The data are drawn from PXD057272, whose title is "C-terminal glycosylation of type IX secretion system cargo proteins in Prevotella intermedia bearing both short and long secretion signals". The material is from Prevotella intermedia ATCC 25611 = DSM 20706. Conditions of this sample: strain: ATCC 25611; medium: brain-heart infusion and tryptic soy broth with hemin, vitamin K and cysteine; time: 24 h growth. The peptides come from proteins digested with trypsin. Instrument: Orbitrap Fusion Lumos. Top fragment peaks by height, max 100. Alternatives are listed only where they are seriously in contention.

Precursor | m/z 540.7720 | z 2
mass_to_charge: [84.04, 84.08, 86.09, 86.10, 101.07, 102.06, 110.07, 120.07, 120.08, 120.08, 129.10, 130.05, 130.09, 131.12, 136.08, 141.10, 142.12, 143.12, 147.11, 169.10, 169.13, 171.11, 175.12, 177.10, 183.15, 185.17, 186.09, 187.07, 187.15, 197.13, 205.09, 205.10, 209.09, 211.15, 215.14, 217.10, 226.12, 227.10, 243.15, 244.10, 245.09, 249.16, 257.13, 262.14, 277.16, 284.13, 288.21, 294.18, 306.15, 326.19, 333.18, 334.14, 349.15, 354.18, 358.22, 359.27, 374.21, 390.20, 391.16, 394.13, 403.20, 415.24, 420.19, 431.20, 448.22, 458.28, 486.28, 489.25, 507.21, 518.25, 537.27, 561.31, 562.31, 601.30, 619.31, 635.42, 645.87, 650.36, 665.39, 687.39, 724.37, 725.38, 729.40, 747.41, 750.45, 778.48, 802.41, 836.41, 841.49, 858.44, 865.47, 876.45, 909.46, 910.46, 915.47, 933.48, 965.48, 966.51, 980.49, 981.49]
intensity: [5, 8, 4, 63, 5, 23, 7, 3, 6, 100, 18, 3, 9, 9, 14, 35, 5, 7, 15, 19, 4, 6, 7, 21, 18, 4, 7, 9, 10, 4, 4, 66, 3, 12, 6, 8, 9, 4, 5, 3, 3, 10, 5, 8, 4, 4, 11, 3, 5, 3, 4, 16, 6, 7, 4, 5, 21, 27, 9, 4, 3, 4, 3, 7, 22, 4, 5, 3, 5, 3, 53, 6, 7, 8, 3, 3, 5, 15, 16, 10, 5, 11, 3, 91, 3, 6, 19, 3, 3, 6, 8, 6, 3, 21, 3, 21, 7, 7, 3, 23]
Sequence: FGEPIFGADK, probability 99%
PTMs: none | Molecular formula: C51H73N11O15 | Bonds covered: 9 of 9 | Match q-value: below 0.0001 | Protein match: Small ribosomal subunit protein uS4 (rpsD, A0A0H5BM77) | Position in protein: 15-24 | Species: Prevotella intermedia | Neutral mass: 1079.529 Da
Marked peaks: 147.11 y1, 262.14 y2, 333.18 y3, 390.20 y4, 537.27 y5, 650.36 y6, 747.41 y7, 374.21 y7++, 876.45 y8, 933.48 y9, 205.10 b2, 334.14 b3, 431.20 b4, 129.10 y1-H2O, 130.09 y1-NH3, 729.40 y7-H2O, 858.44 y8-H2O, 915.47 y9-H2O, 177.10 a2, 306.15 a3, 403.20 a4, 183.15 int PI-CO, 187.07 int GE, 209.09 int EP-H2O, 211.15 int PI, 227.10 int EP, 244.10 int GAD, 284.13 int GEP, 358.22 int PIF, 391.16 int FGAD, 415.24 int PIFG, 486.28 int PIFGA, 601.30 int PIFGAD, 84.04 imm E-H2O, 84.08 imm K-NH3, 86.10 imm L/I, 102.06 imm E, 120.08 imm F
Likely co-fragmented peptide: LTDDYILVK, 2+, precursor 540.30. Ions: 215.14 b2, 359.27 y3, 635.42 y5, 750.45 y6, 865.47 y7